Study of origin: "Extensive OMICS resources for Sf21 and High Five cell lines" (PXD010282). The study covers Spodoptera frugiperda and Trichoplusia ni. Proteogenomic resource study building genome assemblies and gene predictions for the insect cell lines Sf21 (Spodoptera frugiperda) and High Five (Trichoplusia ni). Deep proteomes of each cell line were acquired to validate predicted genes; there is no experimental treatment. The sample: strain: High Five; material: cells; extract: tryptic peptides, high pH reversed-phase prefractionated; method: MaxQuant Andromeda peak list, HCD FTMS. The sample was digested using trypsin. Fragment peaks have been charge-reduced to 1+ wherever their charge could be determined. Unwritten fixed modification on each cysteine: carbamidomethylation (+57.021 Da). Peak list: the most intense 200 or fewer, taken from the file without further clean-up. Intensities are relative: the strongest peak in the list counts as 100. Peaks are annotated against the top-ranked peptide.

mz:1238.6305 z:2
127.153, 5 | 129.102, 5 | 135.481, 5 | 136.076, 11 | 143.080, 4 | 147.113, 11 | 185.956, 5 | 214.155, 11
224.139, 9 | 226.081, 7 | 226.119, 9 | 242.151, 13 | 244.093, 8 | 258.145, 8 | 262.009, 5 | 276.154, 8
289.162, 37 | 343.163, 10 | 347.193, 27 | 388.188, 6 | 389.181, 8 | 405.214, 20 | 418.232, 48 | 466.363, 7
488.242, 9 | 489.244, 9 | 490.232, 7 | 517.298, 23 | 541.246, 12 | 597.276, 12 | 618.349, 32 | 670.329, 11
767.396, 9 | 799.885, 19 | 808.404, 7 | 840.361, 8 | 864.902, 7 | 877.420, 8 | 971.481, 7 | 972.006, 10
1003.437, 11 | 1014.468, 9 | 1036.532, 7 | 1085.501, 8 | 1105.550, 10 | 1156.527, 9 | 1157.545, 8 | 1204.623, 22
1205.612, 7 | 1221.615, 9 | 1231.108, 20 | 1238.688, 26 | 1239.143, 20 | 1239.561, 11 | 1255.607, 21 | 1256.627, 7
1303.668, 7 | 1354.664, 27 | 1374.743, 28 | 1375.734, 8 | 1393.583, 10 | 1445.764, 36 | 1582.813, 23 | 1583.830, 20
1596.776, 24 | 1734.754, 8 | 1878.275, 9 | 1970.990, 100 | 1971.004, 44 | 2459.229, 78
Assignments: 418.232 (y4+); 1971.004 (y18+); 1445.764 (y14+); 618.349 (y6+); 1374.743 (y13+); 347.193 (y3+); 1354.664 (b12-NH3+); 1596.776 (b14-H2O+); 1582.813 (y15+); 517.298 (y5+); 1204.623 (y11+); 1255.607 (b11-NH3+); 405.214 (b3+); 242.151 (b2+); 597.276 (PQYHA internal); 214.155 (a2+); 136.076 (imm Y); 147.113 (y1+); 1105.550 (y10+); 343.163 (VNE internal); 226.119 (PQ internal); 489.244 (b4-NH3+); 1156.527 (b10-NH3+); 224.139 (b2-H2O+); 488.242 (b4-H2O+); 1014.468 (b8-NH3+); 1085.501 (b9-NH3+); 258.145 (y2-H2O+); 877.420 (b7-NH3+); 389.181 (PQY internal); 244.093 (NE internal); 276.154 (y2+); 226.081 (NE-H2O internal); 971.481 (b17-H2O++); 490.232 (YTPQ internal); 1303.668 (y12+); 1036.532 (y19++); 864.902 (b15-NH3++); 388.188 (b3-NH3+); 129.102 (y1-H2O+); 143.080 (AA internal)
Candidate: QLYTPQYHAAVVNEMLTVAAEK - 99%
Modified residues: none; Formula: C111H174N28O34S; Calculated mass: 2475.2468 Da; Protein match: Eukaryotic translation initiation factor 4 gamma 3 isoform X1 (LOC113495640, A0A7E5VPR5); Position in protein: 1487-1508; Organism: Trichoplusia ni; Precursor neutral mass: 2475.246 Da; Order not fixed by the main ion series: Q1-L2, P5-Y7, N13-L16